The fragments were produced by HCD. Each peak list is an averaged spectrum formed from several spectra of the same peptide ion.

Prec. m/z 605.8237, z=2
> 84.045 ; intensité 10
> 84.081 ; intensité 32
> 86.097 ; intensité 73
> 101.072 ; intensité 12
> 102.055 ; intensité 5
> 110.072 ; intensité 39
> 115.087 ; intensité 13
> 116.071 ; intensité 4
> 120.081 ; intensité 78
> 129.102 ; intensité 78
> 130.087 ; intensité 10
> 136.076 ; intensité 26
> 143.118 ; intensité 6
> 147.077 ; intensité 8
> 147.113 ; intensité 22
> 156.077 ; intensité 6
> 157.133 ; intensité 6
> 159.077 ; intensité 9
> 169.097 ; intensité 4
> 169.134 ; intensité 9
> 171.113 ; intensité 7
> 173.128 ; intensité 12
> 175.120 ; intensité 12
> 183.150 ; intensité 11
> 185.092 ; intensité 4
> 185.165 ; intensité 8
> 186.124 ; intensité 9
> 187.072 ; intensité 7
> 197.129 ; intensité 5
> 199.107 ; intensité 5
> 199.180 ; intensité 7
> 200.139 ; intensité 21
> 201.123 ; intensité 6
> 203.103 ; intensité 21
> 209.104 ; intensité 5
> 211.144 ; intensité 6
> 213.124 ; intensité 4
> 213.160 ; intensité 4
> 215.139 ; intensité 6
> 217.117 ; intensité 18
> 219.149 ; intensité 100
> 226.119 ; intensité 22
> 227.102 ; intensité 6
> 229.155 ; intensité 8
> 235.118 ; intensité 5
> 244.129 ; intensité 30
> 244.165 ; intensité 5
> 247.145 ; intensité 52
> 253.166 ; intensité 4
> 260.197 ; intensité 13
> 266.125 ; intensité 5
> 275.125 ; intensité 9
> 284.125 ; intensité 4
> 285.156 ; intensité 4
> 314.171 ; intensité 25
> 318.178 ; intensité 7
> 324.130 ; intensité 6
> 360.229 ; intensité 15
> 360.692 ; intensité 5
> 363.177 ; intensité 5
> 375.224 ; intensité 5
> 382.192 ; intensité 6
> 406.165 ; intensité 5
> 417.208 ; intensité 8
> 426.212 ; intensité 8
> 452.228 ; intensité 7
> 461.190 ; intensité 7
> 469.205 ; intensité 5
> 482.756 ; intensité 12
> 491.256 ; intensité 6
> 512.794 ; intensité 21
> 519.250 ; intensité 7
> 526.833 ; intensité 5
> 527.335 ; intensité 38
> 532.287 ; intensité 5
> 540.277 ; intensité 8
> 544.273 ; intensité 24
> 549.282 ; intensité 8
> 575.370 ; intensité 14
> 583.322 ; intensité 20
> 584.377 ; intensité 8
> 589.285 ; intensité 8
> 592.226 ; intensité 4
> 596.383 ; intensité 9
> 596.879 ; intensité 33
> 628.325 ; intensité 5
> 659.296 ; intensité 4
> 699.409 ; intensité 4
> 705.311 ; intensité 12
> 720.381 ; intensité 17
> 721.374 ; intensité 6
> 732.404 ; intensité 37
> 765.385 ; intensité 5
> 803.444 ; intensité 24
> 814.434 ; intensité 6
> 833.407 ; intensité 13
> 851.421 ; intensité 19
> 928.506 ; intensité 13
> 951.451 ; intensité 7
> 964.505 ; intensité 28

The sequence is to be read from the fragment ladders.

The neutral mass of the precursor (m/z 605.8237, 2+) is 1209.633 Da.

Beginning at water plus a proton (19.018), read the y ions from the C-terminus:
y2 260.197: +241.179 = a gap that fits K + L/I (order open)
y3 375.224: +115.027 = D
y5 583.322: +208.098 = a gap that fits A + H (order open)
y6 720.381: +137.059 = H
y7 851.421: +131.040 = M
y8 964.505: +113.084 = L/I
Gap from the last y ion to MH+: 246.14 = a gap that fits F + V (order open)

Stepping through the b ions from the N-terminus, beginning from a proton (1.007):
b2 247.145: +246.138 = a gap that fits F + V (order open)
b3 360.229: +113.084 = L/I
b5 628.325: +268.096 = a gap that fits H + M (order open)
b6 765.385: +137.060 = H
b? 951.451: +186.066 = a gap that fits W, or A + D, or E + G (order open)
From: last b ion; to: whole peptide (MH+ - H2O); difference: 241.18 = a gap that fits K + L/I (order open)

From b 765.385, y 375.224 and the neutral mass: 71.04 = A

Result: [246.138]LMHHAD[241.179], incomplete where a mass is shown. Each L may be isoleucine.

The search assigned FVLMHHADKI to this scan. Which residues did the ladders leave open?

FV weighs 246.137, for the gap of 246.138.
KI weighs 241.179, for the gap of 241.179.
The peptide's calculated mass is 1209.633 Da.

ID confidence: very strong
Matched peaks:
  84.081 immonium K-NH3
  86.097 immonium L/I
  110.072 immonium H
  120.081 immonium F
  219.149 a2
  247.145 b2
  260.197 y2
  324.130 internal HAD
  360.229 b3
  360.692 y6^2+
  375.224 y3
  382.192 internal LMH
  406.165 internal MHH
  417.208 y7-H2O^2+
  426.212 y7^2+
  452.228 internal HADK
  461.190 internal HHAD
  482.756 y8^2+
  519.250 internal LMHH
  532.287 y9^2+
  540.277 b9^2+
  583.322 y5
  628.325 b5
  720.381 y6
  721.374 y6 isotope
  765.385 b6
  833.407 y7-H2O
  851.421 y7
  951.451 b8
  964.505 y8